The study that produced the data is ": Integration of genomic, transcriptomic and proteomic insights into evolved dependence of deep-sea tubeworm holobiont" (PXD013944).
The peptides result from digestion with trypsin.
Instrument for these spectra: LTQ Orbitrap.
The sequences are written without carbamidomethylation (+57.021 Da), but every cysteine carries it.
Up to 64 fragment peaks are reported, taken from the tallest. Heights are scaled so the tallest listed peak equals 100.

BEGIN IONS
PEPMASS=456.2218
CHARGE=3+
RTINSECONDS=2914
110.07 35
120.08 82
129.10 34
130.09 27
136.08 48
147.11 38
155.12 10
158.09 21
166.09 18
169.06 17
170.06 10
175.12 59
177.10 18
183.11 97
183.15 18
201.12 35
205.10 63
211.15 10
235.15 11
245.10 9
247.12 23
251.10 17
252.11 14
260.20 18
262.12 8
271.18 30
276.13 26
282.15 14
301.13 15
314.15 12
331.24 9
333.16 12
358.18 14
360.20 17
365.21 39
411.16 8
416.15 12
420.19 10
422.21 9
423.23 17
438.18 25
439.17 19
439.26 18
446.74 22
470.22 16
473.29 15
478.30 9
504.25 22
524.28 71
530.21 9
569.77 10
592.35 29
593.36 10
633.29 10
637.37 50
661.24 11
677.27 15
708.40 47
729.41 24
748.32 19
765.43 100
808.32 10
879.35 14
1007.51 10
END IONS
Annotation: 147.11 -> y1+ +K, 260.20 -> y2+ +L, 331.24 -> y3+ +A, 478.30 -> y4+ +F, 592.35 -> y5+ +N, 729.41 -> y6+ +H, 365.21 -> y6++, 446.74 -> y7++ +Y, 1007.51 -> y8+ +D, 504.25 -> y8++, 569.77 -> y9++ +M, 129.10 -> y1-H2O+, 130.09 -> y1-NH3+, 201.12 -> a2+, 470.22 -> internal-HNFA, 110.07 -> immonium H, 120.08 -> immonium F, 136.08 -> immonium Y
Sequence: EVMDYHNFALK - confident, 99%
Modified residues: none
Formula: C62H91N15O18S
Theoretical neutral mass: 1365.6387 Da
Error: +3.5 ppm
Matched intensity: 32%
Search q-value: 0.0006
Stretches of unproven order: E1-V2